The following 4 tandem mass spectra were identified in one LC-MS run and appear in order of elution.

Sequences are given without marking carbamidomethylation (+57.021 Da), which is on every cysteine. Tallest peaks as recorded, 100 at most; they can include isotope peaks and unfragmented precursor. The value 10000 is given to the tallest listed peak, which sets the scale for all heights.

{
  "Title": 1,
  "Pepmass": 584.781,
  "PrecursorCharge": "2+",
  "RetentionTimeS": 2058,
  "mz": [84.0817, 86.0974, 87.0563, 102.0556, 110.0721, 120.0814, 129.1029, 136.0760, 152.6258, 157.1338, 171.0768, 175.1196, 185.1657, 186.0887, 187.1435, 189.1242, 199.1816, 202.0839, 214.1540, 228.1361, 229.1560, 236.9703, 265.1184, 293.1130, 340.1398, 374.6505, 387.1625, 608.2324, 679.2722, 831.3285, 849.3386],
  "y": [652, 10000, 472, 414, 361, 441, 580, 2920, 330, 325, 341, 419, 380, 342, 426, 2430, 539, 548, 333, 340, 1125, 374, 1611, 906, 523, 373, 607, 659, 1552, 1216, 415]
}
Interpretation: YESNNASTLVA 90%
Matched peaks: 86.0974 = imm. L/I; 87.0563 = imm. N; 102.0556 = imm. E; 136.0760 = imm. Y; 186.0887 = int NA; 189.1242 = y2; 202.0839 = int SN; 265.1184 = a2; 293.1130 = b2; 387.1625 = int SNNA; 608.2324 = b5; 679.2722 = b6; 849.3386 = b8-18

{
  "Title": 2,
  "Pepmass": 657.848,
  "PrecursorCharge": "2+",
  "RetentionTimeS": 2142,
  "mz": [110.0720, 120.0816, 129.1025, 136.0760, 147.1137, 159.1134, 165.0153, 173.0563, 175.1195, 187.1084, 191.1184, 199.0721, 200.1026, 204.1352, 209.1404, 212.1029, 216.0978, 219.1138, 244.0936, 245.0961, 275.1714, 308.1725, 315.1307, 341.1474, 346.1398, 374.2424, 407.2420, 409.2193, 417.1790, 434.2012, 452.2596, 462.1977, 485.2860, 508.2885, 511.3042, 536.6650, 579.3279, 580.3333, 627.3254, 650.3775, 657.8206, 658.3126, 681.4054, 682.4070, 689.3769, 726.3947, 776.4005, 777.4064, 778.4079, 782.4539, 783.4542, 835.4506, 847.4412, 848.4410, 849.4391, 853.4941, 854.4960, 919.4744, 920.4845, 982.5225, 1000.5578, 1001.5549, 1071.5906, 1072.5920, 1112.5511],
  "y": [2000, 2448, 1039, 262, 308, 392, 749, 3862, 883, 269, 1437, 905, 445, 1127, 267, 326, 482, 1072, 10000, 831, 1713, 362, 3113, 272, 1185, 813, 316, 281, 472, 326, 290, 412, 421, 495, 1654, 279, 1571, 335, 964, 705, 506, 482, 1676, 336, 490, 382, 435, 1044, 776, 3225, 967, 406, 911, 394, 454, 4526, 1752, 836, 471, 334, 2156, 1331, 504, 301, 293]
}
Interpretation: DGAAFATGIHVAGK 99%
Matched peaks: 110.0720 = imm. H; 120.0816 = imm. F; 129.1025 = y1-18; 147.1137 = y1; 173.0563 = b2; 187.1084 = y2-17; 191.1184 = int AF-28; 200.1026 = int GAA; 204.1352 = y2; 216.0978 = a3; 219.1138 = int AF; 244.0936 = b3; 245.0961 = b3 iso1; 275.1714 = y3; 308.1725 = int GIH; 315.1307 = b4; 374.2424 = y4; 407.2420 = int GIHV; 409.2193 = int TGIH; 434.2012 = a5; 462.1977 = b5; 511.3042 = y5; 681.4054 = y7; 682.4070 = y7 iso1; 782.4539 = y8; 783.4542 = y8 iso1; 853.4941 = y9; 854.4960 = y9 iso1; 1000.5578 = y10; 1001.5549 = y10 iso1; 1071.5906 = y11; 1072.5920 = y11 iso1

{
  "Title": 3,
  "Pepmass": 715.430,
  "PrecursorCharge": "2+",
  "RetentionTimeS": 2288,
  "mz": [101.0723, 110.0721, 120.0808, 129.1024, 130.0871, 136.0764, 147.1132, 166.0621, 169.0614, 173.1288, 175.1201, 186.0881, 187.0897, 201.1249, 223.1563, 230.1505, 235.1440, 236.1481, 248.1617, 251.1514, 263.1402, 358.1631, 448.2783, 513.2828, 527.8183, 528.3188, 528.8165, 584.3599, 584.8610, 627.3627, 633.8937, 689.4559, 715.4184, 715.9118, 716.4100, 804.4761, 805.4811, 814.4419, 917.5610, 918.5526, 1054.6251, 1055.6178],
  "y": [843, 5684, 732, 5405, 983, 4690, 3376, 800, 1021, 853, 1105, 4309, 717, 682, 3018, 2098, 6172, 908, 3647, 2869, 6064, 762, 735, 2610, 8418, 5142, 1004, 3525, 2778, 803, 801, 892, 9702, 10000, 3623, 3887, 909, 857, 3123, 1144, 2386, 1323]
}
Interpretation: YVIHIDKLTVTK 99%
Matched peaks: 110.0721 = imm. H; 129.1024 = y1-18; 130.0871 = y1-17; 136.0764 = imm. Y; 147.1132 = y1; 173.1288 = int TV-28; 201.1249 = int TV; 223.1563 = int IH-28; 230.1505 = y2-18; 235.1440 = a2; 236.1481 = a2 iso1; 248.1617 = y2; 251.1514 = int IH; 263.1402 = b2; 448.2783 = y4; 513.2828 = b4; 527.8183 = y9^2+; 528.3188 = y9^2+ iso1; 528.8165 = y9^2+ iso2; 584.3599 = y10^2+; 584.8610 = y10^2+ iso1; 633.8937 = y11^2+; 689.4559 = y6; 804.4761 = y7; 805.4811 = y7 iso1; 917.5610 = y8; 1054.6251 = y9

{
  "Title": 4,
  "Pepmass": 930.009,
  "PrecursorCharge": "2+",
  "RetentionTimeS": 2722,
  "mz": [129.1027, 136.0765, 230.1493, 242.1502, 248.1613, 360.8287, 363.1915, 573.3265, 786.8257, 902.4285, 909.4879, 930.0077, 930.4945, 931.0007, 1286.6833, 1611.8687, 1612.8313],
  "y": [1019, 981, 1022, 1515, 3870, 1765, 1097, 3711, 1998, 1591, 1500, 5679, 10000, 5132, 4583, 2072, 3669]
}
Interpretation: IQIEGRPDTIYPLDTK 90%
Matched peaks: 129.1027 = y1-18; 136.0765 = imm. Y; 230.1493 = y2-18; 242.1502 = b2; 248.1613 = y2; 363.1915 = y3; 573.3265 = y5; 909.4879 = b8; 930.0077 = precursor^2+; 1286.6833 = b11; 1611.8687 = b14

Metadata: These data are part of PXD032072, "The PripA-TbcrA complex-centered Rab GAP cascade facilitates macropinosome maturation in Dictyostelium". The analysed material came from Dictyostelium discoideum. Digestion was done with trypsin. Mass spectrometer: Q Exactive. Fragmentation method: HCD.